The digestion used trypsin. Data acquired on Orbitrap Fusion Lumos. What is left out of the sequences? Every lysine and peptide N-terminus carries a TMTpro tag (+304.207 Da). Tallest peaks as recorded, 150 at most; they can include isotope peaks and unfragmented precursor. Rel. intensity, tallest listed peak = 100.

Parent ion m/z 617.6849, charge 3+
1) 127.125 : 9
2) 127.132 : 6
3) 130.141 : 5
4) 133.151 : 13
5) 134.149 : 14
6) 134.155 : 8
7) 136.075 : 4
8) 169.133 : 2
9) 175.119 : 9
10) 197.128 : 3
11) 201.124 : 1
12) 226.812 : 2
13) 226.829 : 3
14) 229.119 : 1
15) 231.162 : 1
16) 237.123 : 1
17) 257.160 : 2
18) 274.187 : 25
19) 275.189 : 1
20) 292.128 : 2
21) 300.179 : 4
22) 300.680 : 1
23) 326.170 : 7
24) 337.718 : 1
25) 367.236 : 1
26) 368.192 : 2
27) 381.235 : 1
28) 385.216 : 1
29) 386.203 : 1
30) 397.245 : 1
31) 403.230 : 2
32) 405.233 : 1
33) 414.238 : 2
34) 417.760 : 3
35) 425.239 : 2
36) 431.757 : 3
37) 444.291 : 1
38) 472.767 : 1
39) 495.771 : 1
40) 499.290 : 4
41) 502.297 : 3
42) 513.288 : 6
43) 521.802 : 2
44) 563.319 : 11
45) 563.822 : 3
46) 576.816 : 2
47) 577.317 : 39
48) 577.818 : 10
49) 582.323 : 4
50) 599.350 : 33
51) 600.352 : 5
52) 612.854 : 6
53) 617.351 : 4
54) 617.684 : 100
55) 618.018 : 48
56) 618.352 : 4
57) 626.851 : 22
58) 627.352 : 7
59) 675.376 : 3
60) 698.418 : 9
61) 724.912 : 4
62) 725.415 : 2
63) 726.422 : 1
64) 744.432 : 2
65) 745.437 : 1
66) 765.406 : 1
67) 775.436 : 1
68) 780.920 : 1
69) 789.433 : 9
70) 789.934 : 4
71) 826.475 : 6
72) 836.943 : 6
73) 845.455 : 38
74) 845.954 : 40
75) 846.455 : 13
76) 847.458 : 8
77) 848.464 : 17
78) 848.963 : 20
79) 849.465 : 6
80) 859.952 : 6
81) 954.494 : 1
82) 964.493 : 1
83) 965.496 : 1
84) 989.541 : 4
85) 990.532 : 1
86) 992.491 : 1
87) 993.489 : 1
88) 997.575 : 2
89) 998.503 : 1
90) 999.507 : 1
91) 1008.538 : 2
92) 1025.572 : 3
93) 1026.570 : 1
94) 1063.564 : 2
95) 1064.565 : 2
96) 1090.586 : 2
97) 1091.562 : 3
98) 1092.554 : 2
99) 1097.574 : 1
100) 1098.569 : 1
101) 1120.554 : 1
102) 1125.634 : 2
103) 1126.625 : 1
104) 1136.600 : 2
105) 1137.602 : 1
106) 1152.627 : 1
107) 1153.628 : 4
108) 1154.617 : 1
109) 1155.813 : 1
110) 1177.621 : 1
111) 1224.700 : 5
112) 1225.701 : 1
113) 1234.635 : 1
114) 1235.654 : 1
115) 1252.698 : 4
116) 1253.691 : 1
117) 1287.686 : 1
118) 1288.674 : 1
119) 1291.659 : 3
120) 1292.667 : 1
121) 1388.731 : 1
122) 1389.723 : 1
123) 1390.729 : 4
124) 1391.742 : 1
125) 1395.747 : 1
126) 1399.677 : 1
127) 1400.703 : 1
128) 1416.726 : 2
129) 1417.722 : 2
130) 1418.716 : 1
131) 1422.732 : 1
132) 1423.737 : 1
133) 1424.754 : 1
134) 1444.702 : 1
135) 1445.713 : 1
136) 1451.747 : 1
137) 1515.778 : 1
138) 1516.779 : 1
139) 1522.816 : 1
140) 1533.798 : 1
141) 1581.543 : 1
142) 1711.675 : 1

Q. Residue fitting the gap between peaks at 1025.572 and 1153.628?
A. Difference 128.056, in line with glutamine (Q) (residue mass 128.059).

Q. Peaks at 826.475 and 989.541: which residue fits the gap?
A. With a residue mass of 163.063, tyrosine (Y) matches the gap of 163.066.

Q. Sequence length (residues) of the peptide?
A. Its length is 14 residues.

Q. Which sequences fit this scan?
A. RVGGSTYQVPVEVR - confident

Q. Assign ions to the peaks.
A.
* 617.684 = precursor+++
* 618.018 = precursor+++ isotope
* 577.317 = b8++
* 599.350 = y5
* 274.187 = y2
* 626.851 = b9++
* 134.149 = reporter
* 133.151 = reporter
* 577.818 = b8++ isotope
* 789.433 = b12++
* 698.418 = y6
* 175.119 = y1
* 127.125 = reporter
* 134.155 = reporter
* 627.352 = b9++ isotope
* 326.170 = int. PVE
* 127.132 = reporter
* 513.288 = b7++
* 826.475 = y7
* 1224.700 = a9
* 130.141 = reporter
* 600.352 = y5 isotope
* 300.179 = y5++
* 1153.628 = b8
* 789.934 = b12++ isotope
* 1390.729 = y13
* 618.352 = precursor+++ 2nd isotope
* 582.323 = y5-NH3
* 136.075 = immonium Y
* 989.541 = y8
* 1252.698 = b9
* 724.912 = b11++
* 197.128 = int. VP
* 1291.659 = y12
* 675.376 = b10++
* 502.297 = y4
* 431.757 = b6++
* 1025.572 = b7
* 169.133 = int. VP-CO
* 403.230 = y3
* 257.160 = y2-NH3
* 1125.634 = a8
* 1090.586 = y9
* 725.415 = b11++ isotope
* 744.432 = b5-NH3
* 292.128 = int. YQ
* 425.239 = int. VPVE
* 997.575 = a7
* 1008.538 = b7-NH3
* 1136.600 = b8-NH3
* 1391.742 = y13 isotope
* 1225.701 = a9 isotope
* 1292.667 = y12 isotope
* 405.233 = y7-NH3++
* 275.189 = y2 isotope
* 386.203 = y3-NH3
* 1253.691 = b9 isotope
* 1234.635 = y11
* 1026.570 = b7 isotope
* 385.216 = y3-H2O
* 381.235 = b5++
* 231.162 = b1++
* 745.437 = b5-NH3 isotope
* 300.680 = y5++ isotope
* 1177.621 = y10
* 229.119 = int. VE
* 780.920 = b12-NH3++
* 337.718 = b4++
* 201.124 = int. VE-CO
* 1137.602 = b8-NH3 isotope

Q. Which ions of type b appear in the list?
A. b1, b4, b5, b6, b7, b8, b9, b10, b11 and b12.

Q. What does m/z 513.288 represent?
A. The peak at m/z 513.288 is the ion b7++, which here means the first 7 residues (RVGGSTY), charge 2+.

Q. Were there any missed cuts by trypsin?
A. 1 in total, after R1.